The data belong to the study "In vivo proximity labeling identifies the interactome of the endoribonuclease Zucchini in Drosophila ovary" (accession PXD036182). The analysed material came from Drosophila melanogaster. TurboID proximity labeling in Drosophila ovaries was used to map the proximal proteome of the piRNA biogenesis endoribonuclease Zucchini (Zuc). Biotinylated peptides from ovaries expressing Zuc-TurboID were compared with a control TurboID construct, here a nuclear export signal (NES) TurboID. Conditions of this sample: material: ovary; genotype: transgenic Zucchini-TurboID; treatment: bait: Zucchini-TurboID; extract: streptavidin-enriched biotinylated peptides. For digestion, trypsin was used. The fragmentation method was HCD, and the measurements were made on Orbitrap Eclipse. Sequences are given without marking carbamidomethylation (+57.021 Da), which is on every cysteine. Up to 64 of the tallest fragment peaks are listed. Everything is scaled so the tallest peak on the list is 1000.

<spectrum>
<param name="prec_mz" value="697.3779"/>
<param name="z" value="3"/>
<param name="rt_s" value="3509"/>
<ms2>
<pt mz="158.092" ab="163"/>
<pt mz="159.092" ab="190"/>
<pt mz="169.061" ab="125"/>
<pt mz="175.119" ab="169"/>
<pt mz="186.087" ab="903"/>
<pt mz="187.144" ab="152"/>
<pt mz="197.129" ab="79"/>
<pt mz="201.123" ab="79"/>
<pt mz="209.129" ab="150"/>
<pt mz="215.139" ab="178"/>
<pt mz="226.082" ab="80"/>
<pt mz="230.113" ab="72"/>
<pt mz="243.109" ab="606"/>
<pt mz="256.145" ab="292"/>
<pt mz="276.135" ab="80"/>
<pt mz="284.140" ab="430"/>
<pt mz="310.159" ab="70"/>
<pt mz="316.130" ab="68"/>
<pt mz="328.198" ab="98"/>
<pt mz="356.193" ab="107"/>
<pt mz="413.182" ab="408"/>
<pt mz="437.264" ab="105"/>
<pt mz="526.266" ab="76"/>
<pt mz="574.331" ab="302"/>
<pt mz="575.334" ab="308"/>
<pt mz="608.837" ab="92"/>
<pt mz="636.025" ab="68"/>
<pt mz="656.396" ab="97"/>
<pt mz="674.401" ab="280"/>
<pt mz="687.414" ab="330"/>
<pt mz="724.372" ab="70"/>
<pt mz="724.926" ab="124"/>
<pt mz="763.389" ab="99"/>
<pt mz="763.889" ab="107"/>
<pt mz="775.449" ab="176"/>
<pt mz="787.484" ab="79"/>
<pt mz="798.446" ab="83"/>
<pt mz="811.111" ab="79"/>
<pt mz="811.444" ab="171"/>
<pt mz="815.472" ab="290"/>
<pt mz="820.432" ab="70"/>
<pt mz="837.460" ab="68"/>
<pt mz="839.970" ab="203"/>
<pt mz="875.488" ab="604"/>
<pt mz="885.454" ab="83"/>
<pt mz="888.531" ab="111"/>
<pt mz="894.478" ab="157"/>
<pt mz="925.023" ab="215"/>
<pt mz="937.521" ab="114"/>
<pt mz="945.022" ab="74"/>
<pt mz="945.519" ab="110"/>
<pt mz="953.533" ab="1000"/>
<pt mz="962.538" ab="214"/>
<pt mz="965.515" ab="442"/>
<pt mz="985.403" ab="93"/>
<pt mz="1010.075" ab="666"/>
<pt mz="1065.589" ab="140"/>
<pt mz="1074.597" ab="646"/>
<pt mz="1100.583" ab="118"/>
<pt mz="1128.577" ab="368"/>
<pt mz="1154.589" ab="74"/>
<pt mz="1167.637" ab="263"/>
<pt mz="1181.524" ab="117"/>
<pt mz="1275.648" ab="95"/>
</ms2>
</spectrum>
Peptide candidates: {"(pyro)-QAGLRQSLGAYFQLTQAVR": 0.99}
Molecular formula: C93H148N28O27; Precursor neutral mass: 2089.112 Da; Stretches of unproven order: Q1-S7, T15-V18
Fragment annotation:
mz,ion
175.119,y(1)
574.331,y(5)
687.414,y(6)
815.472,y(7)
962.538,y(8)
724.372,b(7)
837.460,b(8)
894.478,b(9)
965.515,b(10)
1128.577,b(11)
1275.648,b(12)
158.092,y(1)-NH3
328.198,y(3)-NH3
798.446,y(7)-NH3
945.519,y(8)-NH3
820.432,b(8)-NH3
937.521,a(10)
1100.583,a(11)